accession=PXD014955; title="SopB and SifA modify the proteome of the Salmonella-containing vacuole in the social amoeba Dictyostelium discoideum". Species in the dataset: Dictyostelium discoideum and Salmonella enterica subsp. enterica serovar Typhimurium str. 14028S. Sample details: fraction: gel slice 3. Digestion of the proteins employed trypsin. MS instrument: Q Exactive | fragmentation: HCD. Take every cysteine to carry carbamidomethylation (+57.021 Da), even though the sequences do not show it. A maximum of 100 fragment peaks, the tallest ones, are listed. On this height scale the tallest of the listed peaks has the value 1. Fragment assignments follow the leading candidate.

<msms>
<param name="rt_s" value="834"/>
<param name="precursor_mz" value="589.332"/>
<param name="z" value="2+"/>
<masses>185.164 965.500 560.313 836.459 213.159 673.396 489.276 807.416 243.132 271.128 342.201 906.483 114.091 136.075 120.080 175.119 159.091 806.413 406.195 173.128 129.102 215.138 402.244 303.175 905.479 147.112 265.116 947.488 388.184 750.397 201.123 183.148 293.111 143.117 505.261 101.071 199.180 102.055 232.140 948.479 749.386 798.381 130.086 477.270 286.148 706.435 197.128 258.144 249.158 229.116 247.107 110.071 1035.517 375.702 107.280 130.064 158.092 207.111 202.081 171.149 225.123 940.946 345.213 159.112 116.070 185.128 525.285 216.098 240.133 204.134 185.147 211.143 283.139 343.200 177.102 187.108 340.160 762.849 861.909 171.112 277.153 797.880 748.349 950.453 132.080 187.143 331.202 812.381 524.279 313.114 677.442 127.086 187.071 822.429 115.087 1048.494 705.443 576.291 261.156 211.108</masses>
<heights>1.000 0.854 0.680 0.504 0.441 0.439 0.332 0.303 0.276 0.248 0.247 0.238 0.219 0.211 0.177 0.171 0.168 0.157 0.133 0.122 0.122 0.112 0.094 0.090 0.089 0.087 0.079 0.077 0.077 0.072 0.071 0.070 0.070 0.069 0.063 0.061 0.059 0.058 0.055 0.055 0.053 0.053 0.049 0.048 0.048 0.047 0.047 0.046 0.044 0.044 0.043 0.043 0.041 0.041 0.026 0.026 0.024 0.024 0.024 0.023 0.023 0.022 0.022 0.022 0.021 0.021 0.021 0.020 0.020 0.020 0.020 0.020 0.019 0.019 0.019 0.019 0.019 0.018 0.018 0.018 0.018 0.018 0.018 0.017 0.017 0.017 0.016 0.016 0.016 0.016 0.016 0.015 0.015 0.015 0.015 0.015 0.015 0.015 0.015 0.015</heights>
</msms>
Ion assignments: 136.075 [Imm-Y] | 143.117 [internal-VA-CO] | 158.092 [y1-NH3] | 159.112 [internal-SV-CO] | 171.112 [internal-VA] | 175.119 [y1] | 185.128 [internal-LA] | 185.164 [a2] | 187.108 [internal-SV] | 213.159 [b2] | 215.138 [internal-IQ(+0.98)-CO] | 232.140 [y2] | 240.133 [internal-ASV-H2O] | 243.132 [internal-IQ(+0.98)] | 249.158 [internal-YL-CO] | 258.144 [internal-ASV] | 265.116 [internal-Q(+0.98)Y-CO] | 277.153 [internal-YL] | 286.148 [y3-NH3] | 293.111 [internal-Q(+0.98)Y] | 303.175 [y3] | 342.201 [b3] | 402.244 [y4] | 406.195 [internal-IQ(+0.98)Y] | 477.270 [a4] | 489.276 [y5] | 505.261 [b4] | 560.313 [y6] | 673.396 [y7] | 836.459 [y8] | 947.488 [y9-H2O] | 948.479 [y9-NH3] | 965.500 [y9]
Candidates: {"VIQ(+0.98)YLASVAGR": "99%"}
Chemical formula: C53H88N14O16
Theoretical neutral mass: 1176.6503 Da
Intensity explained: 64%
Bond coverage: 9 of 10
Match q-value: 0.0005
Source protein: Myosin-2 heavy chain (mhcA, P08799)
Protein positions: 192-202
Organism: Dictyostelium discoideum
Neutral mass: 1176.649 Da